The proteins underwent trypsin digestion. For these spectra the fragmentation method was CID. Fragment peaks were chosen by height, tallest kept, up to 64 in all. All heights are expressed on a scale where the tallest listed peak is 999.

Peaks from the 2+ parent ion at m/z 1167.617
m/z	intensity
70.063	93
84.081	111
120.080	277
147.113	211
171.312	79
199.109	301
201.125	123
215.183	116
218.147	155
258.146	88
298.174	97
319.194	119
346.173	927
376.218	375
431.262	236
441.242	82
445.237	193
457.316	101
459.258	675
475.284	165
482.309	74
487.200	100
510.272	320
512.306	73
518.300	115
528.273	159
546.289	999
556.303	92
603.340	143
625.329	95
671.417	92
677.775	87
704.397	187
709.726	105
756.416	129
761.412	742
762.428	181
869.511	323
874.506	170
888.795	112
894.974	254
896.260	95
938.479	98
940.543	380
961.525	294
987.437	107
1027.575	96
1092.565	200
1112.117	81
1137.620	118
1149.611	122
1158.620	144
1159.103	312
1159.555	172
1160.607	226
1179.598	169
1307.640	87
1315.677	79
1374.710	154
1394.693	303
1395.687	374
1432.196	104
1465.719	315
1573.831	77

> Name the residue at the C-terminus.
The residue is lysine (K).

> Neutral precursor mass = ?
Multiplying (m/z − 1.00728) by 2 gives a neutral mass of 2333.219 Da.

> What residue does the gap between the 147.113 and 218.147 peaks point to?
The spacing comes out at 71.034. That corresponds to alanine (A), residue mass 71.037.

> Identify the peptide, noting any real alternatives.
TPFISPLLASQSMSIGTQVGTAK
Match confidence: 99%

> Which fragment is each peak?
imm(P) at 70.063, imm(K-NH3) at 84.081, imm(F) at 120.080, y1 at 147.113, b2 at 199.109, y2-NH3 at 201.125, y2 at 218.147, int(ISP) at 298.174, y3 at 319.194, b3 at 346.173, y4 at 376.218, a4 at 431.262, b4-H2O at 441.242, b4 at 459.258, y5 at 475.284, b5-H2O at 528.273, b5 at 546.289, y6 at 603.340, b6-H2O at 625.329, y7 at 704.397, b7 at 756.416, y8 at 761.412, b8 at 869.511, y9 at 874.506, y18++ at 894.974, y19++ at 938.479, b9 at 940.543, y10 at 961.525, b10 at 1027.575, y11 at 1092.565, b11-H2O at 1137.620, precursor-H2O++ at 1158.620, precursor-NH3++ at 1159.103, y12 at 1179.598, y13 at 1307.640, y14 at 1394.693, y14 13C at 1395.687, y15 at 1465.719, b15 at 1573.831

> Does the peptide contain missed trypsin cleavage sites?
No site was missed.

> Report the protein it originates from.
Acrosin-binding protein (ACRBP, A0A9L0R2I4), residues 535 to 557.

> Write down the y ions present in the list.
y1, y2, y3, y4, y5, y6, y7, y8, y9, y10, y11, y12, y13, y14, y15, y18 and y19.